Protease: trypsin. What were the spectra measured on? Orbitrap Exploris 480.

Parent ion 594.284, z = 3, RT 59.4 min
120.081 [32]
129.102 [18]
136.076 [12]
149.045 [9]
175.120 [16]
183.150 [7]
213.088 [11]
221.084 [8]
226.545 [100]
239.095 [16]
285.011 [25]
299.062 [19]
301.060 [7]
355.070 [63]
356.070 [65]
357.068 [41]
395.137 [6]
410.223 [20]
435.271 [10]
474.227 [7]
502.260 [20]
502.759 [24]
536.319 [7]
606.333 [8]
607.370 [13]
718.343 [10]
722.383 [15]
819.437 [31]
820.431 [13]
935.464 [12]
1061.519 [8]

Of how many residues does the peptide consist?
Its length is 15 residues.

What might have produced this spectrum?
KEDTPFEDPDATFIR [99%]

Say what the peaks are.
120.081 imm. F | 175.120 y1 | 410.223 y7^2+ | 435.271 y3 | 474.227 b4 | 536.319 y4 | 718.343 b6 | 722.383 y6 | 819.437 y7

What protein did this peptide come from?
FACT complex subunit (DAEQUDRAFT_807866, A0A165TZY4, Daedalea quercina), residues 612 to 626; it is shared, with other genes numbering 1.